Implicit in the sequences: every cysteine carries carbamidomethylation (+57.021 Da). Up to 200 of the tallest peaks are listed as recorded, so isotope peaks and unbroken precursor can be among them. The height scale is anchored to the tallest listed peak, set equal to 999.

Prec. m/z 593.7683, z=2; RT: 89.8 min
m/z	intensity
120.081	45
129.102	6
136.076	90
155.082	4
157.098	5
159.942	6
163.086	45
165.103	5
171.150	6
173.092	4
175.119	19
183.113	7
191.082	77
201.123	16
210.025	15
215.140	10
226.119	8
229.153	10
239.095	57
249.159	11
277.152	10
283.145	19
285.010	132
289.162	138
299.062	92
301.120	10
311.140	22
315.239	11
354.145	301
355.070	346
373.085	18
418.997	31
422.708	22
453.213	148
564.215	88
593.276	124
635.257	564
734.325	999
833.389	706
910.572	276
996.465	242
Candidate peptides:
1) [Carbamyl]-FYVVACDNR (high)
Precursor error: -1.4 ppm
Matched intensity: 73%
Bonds covered: 7 of 8
Organism: Homo sapiens
Measured neutral mass: 1185.522 Da
Ions assigned:
120.081,imm. F
136.076,imm. Y
163.086,a1
175.119,y1
191.082,b1
289.162,y2
354.145,b2
453.213,b3
564.215,y4
635.257,y5
734.325,y6
833.389,y7
996.465,y8

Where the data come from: Sampled organism(s): Homo sapiens. Sample details: clinical group: ovarian cancer metastasis; extract: ECM enrichment, urea solubilization, trypsin digest. The peptides result from digestion with trypsin. The instrument was Q Exactive.